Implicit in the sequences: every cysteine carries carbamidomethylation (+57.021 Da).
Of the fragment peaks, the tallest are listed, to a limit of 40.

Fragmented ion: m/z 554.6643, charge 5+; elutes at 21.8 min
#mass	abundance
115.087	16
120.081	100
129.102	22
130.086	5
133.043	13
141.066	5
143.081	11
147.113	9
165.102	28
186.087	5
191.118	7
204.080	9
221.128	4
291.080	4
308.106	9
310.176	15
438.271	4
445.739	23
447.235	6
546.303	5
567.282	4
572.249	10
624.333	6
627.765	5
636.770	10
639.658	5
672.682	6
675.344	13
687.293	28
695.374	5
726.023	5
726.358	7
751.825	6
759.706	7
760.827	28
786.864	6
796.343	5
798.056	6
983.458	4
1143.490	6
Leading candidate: FCANTCVECRKPIGADSKEVHYK
Estimated confidence: secure
Chemical formula: C117H185N35O37S3
Calculated monoisotopic mass: 2768.2833 Da
Mass error: +0.7 ppm
Intensity explained: 55%
Backbone bonds with an ion: 12 of 22
Neutral mass: 2768.285 Da
Order not shown by the fragments: F1-C2, A3-N4, E8-I13, G14-D16, S17-K18
Peak labels: 120.081 F immonium | 445.739 y(7)²⁺ | 129.102 y(1)-H2O | 310.176 y(2) | 133.043 C(cam) immonium | 675.344 y(5) | 308.106 b(2) | 147.113 y(1) | 759.706 y(19)³⁺ | 726.358 y(18)³⁺ isotope | 447.235 y(3) | 672.682 y(17)³⁺ | 639.658 y(16)³⁺ | 546.303 y(4) | 130.086 y(1)-NH3 | 726.023 y(18)³⁺ | 186.087 int(AN) | 567.282 y(10)²⁺

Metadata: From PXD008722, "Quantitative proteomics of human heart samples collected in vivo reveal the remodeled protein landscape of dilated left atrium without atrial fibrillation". The sample was prepared from Homo sapiens. Recorded for this sample: material: right atrium biopsy; clinical group: mitral valve regurgitation; fraction: 11. The proteins were cleaved with trypsin. These are HCD spectra acquired on Q Exactive.